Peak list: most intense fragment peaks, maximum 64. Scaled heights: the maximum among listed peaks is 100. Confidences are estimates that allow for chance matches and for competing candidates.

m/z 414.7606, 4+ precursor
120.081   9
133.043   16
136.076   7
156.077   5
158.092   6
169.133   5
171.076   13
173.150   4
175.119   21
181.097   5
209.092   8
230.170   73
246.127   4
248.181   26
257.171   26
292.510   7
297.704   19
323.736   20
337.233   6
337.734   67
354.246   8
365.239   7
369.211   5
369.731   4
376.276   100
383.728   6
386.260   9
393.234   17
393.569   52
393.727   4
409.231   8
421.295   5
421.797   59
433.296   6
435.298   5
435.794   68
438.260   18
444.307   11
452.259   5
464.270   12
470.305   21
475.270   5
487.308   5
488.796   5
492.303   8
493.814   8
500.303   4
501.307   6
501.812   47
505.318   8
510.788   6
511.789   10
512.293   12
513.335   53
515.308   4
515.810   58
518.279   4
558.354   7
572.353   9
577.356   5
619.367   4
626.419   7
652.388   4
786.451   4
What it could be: {"[TMT6plex]-SK[TMT6plex]PVC[Carbamidomethyl]IHK[TMT6plex]": "99%"}
Modifications: a TMT 6/10/11-plex tag on the N-terminus, a TMT 6/10/11-plex tag on K2, carbamidomethylation on C5 and a TMT 6/10/11-plex tag on K8 | Molecular formula: C66[13C]12H133N16[15N]3O17S | Theoretical neutral mass: 1655.0161 Da | Intensity explained: 47% | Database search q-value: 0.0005 | Order not fixed by the main ion series: S1-K2
Fragment ions:
120.081   9 n/a
133.043   16 imm C(cam)
136.076   7 n/a
156.077   5 n/a
158.092   6 n/a
169.133   5 n/a
171.076   13 n/a
173.150   4 n/a
175.119   21 n/a
181.097   5 n/a
209.092   8 n/a
230.170   73 whole tag
246.127   4 n/a
248.181   26 n/a
257.171   26 y2(2+)
292.510   7 n/a
297.704   19 n/a
323.736   20 n/a
337.233   6 n/a
337.734   67 b2(2+)
354.246   8 n/a
365.239   7 n/a
369.211   5 n/a
369.731   4 n/a
376.276   100 y1
383.728   6 n/a
386.260   9 b3(2+)
393.234   17 n/a
393.569   52 n/a
393.727   4 y4(2+)
409.231   8 n/a
421.295   5 n/a
421.797   59 n/a
433.296   6 n/a
435.298   5 n/a
435.794   68 b4(2+)
438.260   18 n/a
444.307   11 n/a
452.259   5 n/a
464.270   12 n/a
470.305   21 n/a
475.270   5 n/a
487.308   5 n/a
488.796   5 n/a
492.303   8 n/a
493.814   8 n/a
500.303   4 n/a
501.307   6 n/a
501.812   47 n/a
505.318   8 n/a
510.788   6 n/a
511.789   10 n/a
512.293   12 n/a
513.335   53 y2
515.308   4 n/a
515.810   58 b5(2+)
518.279   4 n/a
558.354   7 n/a
572.353   9 b6(2+)
577.356   5 n/a
619.367   4 n/a
626.419   7 y3
652.388   4 n/a
786.451   4 y4

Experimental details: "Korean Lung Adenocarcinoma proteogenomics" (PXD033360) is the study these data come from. Organism: Homo sapiens. Sample conditions: material: lung tissue; clinical group: never-smoker lung adenocarcinoma without EGFR or ALK alteration; extract: tryptic peptides, high-pH reversed-phase fraction, global proteome; fraction: 23. The sample was digested using trypsin. Instrument: Q Exactive (fragmentation by HCD).